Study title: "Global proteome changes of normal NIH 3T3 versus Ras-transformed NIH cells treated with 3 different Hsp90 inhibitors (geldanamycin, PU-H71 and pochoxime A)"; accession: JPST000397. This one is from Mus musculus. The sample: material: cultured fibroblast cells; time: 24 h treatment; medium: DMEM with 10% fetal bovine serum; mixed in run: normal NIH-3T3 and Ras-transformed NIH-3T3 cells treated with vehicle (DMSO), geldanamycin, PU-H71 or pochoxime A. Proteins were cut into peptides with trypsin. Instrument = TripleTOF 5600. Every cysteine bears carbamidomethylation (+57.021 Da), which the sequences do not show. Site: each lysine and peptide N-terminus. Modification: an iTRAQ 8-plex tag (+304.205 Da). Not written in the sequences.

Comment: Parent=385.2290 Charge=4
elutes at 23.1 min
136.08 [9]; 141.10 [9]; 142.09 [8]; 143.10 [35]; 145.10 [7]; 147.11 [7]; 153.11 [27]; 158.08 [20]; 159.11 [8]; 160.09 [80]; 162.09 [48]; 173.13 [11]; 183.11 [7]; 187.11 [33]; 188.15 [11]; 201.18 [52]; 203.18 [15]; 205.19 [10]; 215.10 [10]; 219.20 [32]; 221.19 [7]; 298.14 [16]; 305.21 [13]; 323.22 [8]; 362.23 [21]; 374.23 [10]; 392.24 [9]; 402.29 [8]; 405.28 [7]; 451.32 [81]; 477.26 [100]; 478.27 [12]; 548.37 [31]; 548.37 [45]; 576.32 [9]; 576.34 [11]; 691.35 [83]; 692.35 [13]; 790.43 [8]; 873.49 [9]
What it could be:
1) GDVDVTVPK: tentative, 45%
Assignments:
136.08 [9] [n/a]; 141.10 [9] [n/a]; 142.09 [8] [n/a]; 143.10 [35] [n/a]; 145.10 [7] [n/a]; 147.11 [7] [n/a]; 153.11 [27] [n/a]; 158.08 [20] [n/a]; 159.11 [8] [n/a]; 160.09 [80] [n/a]; 162.09 [48] [n/a]; 173.13 [11] [n/a]; 183.11 [7] [n/a]; 187.11 [33] [n/a]; 188.15 [11] [n/a]; 201.18 [52] [n/a]; 203.18 [15] [n/a]; 205.19 [10] [n/a]; 215.10 [10] [n/a]; 219.20 [32] [n/a]; 221.19 [7] [n/a]; 298.14 [16] [n/a]; 305.21 [13] [tag ion]; 323.22 [8] [n/a]; 362.23 [21] [b1]; 374.23 [10] [n/a]; 392.24 [9] [n/a]; 402.29 [8] [n/a]; 405.28 [7] [n/a]; 451.32 [81] [y1]; 477.26 [100] [b2]; 478.27 [12] [n/a]; 548.37 [31] [y2]; 548.37 [45] [n/a]; 576.32 [9] [n/a]; 576.34 [11] [b3]; 691.35 [83] [b4]; 692.35 [13] [n/a]; 790.43 [8] [b5]; 873.49 [9] [n/a]